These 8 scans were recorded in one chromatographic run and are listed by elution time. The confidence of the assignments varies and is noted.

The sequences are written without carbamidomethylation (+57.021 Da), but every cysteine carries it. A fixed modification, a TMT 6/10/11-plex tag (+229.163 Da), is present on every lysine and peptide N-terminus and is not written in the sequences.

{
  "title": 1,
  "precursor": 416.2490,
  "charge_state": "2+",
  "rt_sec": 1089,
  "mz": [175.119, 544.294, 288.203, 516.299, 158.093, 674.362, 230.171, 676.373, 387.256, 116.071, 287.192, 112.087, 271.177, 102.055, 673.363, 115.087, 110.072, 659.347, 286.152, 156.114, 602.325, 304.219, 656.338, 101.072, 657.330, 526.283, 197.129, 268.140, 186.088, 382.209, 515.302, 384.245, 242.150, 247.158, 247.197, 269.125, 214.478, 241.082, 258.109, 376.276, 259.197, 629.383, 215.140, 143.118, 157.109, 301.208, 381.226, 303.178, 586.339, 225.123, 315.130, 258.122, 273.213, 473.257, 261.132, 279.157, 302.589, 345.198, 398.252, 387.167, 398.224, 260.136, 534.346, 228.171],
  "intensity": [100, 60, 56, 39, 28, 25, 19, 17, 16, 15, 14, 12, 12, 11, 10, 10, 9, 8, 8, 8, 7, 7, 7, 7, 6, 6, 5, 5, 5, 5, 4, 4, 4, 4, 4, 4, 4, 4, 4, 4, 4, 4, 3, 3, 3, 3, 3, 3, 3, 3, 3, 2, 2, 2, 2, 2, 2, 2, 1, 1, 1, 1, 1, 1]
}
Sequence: unassigned
Observed mass: 830.483 Da

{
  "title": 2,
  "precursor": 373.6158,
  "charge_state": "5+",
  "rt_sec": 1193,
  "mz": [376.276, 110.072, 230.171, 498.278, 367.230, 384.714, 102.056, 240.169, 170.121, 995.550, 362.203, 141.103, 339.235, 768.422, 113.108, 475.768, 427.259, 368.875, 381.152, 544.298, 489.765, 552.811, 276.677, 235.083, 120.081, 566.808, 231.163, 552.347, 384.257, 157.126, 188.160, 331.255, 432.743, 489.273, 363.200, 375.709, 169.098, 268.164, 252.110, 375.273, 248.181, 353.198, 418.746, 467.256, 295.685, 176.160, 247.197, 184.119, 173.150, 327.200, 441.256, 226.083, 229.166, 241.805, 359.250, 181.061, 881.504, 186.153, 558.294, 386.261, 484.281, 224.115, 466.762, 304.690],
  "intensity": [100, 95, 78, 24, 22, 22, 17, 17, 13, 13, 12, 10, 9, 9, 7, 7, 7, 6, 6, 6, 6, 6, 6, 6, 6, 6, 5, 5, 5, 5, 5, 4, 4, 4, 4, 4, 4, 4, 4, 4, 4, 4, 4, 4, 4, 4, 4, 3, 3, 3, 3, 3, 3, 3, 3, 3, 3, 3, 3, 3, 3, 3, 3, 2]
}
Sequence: no peptide assigned
Observed mass: 1863.043 Da

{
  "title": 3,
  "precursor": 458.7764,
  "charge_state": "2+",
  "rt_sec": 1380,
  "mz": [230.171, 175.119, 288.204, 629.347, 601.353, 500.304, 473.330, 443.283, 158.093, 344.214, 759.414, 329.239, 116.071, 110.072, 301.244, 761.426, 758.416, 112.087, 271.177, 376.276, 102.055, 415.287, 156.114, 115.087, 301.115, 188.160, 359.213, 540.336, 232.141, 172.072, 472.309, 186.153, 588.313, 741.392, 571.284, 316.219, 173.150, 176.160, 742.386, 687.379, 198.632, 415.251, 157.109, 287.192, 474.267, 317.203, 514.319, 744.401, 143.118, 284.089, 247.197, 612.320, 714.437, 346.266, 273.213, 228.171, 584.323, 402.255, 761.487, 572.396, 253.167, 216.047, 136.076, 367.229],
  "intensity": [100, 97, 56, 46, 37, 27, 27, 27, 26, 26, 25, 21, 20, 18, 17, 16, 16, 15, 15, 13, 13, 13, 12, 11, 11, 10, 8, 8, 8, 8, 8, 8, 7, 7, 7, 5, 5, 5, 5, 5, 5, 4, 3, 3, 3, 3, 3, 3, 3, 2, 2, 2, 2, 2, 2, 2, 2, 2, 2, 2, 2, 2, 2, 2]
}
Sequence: not identified
Observed mass: 915.538 Da

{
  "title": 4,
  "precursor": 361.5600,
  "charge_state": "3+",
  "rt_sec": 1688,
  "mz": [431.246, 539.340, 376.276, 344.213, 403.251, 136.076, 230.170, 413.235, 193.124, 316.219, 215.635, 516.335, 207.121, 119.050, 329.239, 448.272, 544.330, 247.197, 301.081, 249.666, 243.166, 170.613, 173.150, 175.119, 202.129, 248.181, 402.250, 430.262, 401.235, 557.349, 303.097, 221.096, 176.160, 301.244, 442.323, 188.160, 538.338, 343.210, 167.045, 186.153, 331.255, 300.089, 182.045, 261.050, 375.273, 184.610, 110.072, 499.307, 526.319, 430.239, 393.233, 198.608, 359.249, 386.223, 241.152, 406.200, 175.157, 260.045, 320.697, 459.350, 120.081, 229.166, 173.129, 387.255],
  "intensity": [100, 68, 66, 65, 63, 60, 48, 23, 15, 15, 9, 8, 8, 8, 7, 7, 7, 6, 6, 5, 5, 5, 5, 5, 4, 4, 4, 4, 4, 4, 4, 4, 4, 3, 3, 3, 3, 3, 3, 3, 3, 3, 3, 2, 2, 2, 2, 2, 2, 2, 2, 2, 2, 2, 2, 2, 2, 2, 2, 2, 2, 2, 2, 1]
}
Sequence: no peptide assigned
Observed mass: 1081.658 Da

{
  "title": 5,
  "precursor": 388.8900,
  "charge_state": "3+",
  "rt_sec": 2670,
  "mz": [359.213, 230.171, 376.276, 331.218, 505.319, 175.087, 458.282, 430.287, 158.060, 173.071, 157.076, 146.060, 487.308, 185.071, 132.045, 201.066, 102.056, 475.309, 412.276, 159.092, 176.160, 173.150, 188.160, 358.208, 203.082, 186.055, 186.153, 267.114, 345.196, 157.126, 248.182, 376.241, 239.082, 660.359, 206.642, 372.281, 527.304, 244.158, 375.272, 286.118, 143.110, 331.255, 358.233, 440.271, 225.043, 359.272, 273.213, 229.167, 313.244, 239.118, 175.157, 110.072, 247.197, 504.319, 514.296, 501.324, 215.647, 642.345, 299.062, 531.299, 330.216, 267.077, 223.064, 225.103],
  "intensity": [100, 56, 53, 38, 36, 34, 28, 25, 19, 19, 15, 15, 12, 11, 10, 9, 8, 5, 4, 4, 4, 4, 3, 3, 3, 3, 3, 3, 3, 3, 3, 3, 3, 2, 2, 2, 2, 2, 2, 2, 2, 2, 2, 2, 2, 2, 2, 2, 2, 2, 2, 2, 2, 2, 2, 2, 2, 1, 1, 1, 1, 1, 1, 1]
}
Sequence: no peptide assigned
Observed mass: 1163.648 Da

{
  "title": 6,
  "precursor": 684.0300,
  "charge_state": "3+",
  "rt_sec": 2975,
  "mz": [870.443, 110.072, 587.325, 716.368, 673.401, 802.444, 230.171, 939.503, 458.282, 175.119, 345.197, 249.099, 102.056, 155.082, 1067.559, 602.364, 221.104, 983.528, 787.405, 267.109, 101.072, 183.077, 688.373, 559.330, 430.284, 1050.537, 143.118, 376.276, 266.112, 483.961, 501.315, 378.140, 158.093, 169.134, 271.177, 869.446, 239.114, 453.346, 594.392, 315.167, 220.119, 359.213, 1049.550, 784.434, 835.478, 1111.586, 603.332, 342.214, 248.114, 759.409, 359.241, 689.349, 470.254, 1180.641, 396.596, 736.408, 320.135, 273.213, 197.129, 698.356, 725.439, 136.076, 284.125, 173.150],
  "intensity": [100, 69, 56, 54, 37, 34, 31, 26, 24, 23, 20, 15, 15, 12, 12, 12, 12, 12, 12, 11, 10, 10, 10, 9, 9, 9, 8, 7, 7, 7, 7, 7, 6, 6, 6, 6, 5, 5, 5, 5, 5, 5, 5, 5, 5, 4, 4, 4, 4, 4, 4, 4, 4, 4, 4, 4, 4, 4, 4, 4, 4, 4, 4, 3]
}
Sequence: unidentified
Observed mass: 2049.068 Da

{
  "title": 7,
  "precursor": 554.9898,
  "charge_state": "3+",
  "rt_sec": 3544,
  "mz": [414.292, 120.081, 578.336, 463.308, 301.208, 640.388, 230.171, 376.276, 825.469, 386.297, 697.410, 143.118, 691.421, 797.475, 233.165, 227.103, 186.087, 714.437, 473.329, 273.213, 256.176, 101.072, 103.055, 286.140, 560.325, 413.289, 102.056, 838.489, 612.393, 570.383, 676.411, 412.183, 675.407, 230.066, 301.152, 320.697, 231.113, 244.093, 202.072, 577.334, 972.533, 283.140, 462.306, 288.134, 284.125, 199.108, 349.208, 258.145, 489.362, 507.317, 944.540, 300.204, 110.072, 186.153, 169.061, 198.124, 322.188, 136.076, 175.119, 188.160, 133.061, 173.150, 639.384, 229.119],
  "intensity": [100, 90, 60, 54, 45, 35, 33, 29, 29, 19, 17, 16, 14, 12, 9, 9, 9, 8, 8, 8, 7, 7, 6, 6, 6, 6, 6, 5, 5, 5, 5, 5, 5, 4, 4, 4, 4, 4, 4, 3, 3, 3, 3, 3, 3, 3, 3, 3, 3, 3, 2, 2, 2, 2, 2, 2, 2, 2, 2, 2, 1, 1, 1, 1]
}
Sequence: ALPEGLYAQDK (leaning)
Observed mass: 1661.948 Da
Fragment matches:
414.292,b2
301.208,b1
640.388,b4
230.171,cleaved tag
376.276,y1
386.297,a2
697.410,b5
273.213,a1
101.072,Imm-Q
102.056,Imm-E
612.393,a4
284.125,int(PEG)
136.076,Imm-Y

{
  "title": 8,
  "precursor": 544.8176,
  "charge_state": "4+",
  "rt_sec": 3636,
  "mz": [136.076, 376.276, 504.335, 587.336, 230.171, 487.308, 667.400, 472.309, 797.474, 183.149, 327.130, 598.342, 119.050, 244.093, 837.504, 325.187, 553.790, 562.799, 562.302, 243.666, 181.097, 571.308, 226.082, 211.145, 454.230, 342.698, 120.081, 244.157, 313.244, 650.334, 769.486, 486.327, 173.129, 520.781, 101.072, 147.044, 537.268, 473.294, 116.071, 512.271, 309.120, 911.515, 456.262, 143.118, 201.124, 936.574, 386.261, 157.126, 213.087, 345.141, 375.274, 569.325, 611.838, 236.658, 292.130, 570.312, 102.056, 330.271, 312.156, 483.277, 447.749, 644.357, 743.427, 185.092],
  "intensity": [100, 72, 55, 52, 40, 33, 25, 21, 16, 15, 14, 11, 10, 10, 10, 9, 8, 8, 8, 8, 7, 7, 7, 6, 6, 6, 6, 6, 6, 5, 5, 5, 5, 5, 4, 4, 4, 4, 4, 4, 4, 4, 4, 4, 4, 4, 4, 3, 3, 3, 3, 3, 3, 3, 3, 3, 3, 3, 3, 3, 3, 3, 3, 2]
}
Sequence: unassigned
Observed mass: 2175.241 Da

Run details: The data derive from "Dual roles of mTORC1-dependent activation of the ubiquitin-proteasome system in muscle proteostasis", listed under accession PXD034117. Sampled organism(s): Mus musculus. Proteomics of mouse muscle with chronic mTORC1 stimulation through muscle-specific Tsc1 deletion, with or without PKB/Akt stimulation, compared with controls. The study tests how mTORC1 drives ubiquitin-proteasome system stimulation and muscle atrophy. Sample conditions: material: skeletal muscle. Protein cleavage by trypsin. For these measurements the instrument was Q Exactive HF.